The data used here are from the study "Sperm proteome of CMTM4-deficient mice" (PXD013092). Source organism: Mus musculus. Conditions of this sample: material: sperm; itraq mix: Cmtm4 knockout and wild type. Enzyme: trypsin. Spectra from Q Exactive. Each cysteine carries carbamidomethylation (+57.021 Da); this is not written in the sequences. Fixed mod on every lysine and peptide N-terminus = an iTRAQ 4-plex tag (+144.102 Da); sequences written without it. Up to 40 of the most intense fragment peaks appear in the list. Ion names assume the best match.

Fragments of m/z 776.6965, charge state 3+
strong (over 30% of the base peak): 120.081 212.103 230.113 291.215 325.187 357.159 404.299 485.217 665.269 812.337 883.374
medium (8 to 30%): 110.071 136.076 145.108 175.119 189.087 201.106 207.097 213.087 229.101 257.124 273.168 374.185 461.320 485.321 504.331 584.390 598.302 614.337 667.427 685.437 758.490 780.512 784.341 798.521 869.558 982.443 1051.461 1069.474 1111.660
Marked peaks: [(120.081, "imm F"), (145.108, "tag ion"), (189.087, "y2-H2O"), (207.097, "y2"), (325.187, "internal-PNL"), (357.159, "internal-PMQ"), (485.217, "internal-PMQQ"), (598.302, "internal-PMQQI"), (665.269, "b5"), (784.341, "a6"), (812.337, "b6"), (883.374, "b7"), (982.443, "b8"), (1051.461, "b9-H2O"), (1069.474, "b9")]
Assignment: STGCDFAVSPNLMPMQQIST 90%
Formula: C95[13C]3H158N25[15N]O33S3; Calculated monoisotopic mass: 2327.0718 Da; Bonds covered: 6 of 19; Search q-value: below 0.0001; Protein's organism: Mus musculus; Order not shown by the fragments: S1-D5, P10-I18, S19-T20